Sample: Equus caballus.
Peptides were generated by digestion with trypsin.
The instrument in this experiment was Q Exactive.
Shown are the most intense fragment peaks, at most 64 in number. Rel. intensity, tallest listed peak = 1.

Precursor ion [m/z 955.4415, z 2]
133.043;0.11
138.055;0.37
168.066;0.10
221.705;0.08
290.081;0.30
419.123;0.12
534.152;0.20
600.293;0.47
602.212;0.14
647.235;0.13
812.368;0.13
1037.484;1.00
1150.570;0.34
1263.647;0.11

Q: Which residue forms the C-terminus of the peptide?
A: Arginine [R].

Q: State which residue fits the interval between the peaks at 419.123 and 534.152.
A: The gap comes to 115.029. The residue that fits is aspartate (D), residue mass 115.027.

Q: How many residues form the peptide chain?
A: The peptide is 16 residues long.

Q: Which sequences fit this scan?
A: C(cam)EEDLLLPQPDC(cam)PAPR, probability 99%

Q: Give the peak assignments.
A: 133.04 = a1; 290.08 = b2; 419.12 = b3; 534.15 = b4; 600.29 = y5; 647.24 = b5; 812.37 = y7; 1037.48 = y9; 1150.57 = y10; 1263.65 = y11

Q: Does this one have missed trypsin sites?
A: No, none.

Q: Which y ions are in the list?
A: y5, y7, y9, y10 and y11.

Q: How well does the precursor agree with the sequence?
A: A theoretical m/z of 955.4428 puts the error at -1.3 ppm.